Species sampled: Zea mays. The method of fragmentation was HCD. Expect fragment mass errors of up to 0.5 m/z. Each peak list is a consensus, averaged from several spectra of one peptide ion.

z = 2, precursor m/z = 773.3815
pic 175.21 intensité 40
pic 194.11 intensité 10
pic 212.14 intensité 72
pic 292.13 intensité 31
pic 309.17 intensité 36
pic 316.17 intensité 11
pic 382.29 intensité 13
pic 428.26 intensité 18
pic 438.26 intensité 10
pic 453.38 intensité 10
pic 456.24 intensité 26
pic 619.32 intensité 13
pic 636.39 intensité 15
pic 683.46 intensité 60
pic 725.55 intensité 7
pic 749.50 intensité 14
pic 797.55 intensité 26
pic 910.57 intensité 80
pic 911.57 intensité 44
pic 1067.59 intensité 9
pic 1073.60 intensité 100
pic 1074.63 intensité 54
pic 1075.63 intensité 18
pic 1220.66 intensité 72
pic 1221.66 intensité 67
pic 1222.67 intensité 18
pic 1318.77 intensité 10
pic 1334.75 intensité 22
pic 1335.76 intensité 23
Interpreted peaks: 175.21 = y1 +R | 683.46 = y6 | 910.57 = y8 +NL | 1073.60 = y9 +Y | 1220.66 = y10 +F | 1334.75 = y11 +N | 212.14 = b2 +NP | 636.39 = b5 +NFY | 382.29 = y3-NH3 | 194.11 = b2-H2O | 309.17 = b3-NH3 | 456.24 = b4-NH3 | 619.32 = b5-NH3 | 911.57 = y8 isotope | 1074.63 = y9 isotope | 1221.66 = y10 isotope | 1335.76 = y11 isotope
Assignment: NPNFYNLQGVSHR
Posterior probability: 0.98
Competing matches: none in contention
Mods: none
Molecular formula: C68H100N22O20
Theoretical neutral mass: 1544.7484 Da
Residues the ladder does not order: N1-P2, N6-L7, Q8-H12